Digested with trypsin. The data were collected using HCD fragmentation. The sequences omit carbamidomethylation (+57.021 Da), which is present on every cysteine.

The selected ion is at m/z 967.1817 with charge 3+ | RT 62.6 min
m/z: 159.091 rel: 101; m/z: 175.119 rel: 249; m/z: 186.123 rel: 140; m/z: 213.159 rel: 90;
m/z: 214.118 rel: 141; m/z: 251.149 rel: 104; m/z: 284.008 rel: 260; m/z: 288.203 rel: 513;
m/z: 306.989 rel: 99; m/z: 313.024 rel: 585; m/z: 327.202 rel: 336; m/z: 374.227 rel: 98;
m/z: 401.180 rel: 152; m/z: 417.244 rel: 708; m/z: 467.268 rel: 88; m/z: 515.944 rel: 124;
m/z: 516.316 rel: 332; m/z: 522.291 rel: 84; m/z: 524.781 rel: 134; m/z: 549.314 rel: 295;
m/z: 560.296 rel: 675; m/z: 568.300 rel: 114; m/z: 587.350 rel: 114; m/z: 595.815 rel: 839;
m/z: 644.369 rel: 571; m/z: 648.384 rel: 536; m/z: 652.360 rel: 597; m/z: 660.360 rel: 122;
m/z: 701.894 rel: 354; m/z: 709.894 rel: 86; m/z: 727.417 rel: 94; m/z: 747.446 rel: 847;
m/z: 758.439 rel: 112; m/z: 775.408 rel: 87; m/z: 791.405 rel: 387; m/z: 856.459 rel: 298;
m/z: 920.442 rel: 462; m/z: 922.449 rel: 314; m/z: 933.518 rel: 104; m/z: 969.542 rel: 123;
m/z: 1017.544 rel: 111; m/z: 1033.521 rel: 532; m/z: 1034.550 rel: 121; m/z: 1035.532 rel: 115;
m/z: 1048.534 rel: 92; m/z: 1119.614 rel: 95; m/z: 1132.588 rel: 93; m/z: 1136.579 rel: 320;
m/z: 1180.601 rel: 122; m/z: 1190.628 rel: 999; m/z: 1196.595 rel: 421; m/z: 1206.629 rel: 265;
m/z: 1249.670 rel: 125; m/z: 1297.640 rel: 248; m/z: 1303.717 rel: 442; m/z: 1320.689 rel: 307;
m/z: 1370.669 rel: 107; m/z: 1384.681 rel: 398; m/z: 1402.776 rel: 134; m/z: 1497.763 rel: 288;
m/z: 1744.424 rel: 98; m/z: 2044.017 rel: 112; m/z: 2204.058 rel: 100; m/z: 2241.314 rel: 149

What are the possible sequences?
HLGVAAVVWDAAIVLSTYLEM(+15.99)GAVELR 0.99

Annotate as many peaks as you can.
175.12: y1
288.20: y2
417.24: y3
516.32: y4
587.35: y5
644.37: y6
791.41: y7
920.44: y8
1033.52: y9
1196.60: y10
1297.64: y11
1384.68: y12
1497.76: y13
251.15: b2
549.31: b6
648.38: b7
747.45: b8
374.23: b8^2+
933.52: b9
467.27: b9^2+
524.78: b10^2+
560.30: b11^2+
1190.63: b12
595.82: b12^2+
1303.72: b13
652.36: b13^2+
1402.78: b14
701.89: b14^2+
758.44: b15^2+
213.16: IV internal
401.18: VWD internal
159.09: immonium W

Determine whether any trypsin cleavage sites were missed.
Zero missed sites.

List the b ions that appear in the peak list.
b2, b6, b7, b8, b9, b10, b11, b12, b13, b14 and b15.